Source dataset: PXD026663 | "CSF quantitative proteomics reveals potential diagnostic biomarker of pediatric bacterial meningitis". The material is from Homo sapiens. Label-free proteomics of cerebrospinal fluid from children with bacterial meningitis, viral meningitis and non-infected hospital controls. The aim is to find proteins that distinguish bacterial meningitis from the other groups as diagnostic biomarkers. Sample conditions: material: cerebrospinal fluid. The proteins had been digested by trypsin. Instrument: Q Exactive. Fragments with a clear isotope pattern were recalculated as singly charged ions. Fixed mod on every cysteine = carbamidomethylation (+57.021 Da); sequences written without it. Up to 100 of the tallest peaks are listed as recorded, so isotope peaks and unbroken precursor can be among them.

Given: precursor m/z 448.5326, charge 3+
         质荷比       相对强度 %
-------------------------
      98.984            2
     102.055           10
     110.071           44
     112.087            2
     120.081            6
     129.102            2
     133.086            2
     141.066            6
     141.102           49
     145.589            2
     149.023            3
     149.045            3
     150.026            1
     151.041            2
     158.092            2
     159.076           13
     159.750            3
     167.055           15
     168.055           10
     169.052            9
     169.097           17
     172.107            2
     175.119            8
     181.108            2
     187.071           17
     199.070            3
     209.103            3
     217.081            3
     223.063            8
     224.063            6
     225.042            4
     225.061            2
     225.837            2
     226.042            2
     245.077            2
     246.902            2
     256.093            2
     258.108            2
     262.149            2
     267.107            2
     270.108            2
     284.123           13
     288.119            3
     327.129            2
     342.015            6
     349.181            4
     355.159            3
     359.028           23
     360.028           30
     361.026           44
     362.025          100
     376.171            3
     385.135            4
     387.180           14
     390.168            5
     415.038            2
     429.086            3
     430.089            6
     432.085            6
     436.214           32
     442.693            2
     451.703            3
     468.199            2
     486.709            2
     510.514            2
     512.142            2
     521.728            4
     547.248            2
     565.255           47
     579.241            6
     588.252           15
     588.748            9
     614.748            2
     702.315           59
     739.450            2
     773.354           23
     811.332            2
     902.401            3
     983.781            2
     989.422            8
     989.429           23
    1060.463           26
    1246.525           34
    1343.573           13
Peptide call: TTASTNM[Oxidation]NASSSR
Probability correct: 90%
Theoretical neutral mass: 1342.5783 Da; Precursor mass error: -1.7 ppm; Share of listed intensity explained: 6%; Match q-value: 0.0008; From protein: Kinesin-like protein KIF28P (KIF28P, B7ZC32); Location: 216-228; Measured neutral mass: 1342.576 Da
Peak annotations: [(112.09, "immonium R-NH3"), (158.09, "y1-NH3"), (175.12, "y1"), (262.15, "y2"), (349.18, "y3"), (436.21, "y4")]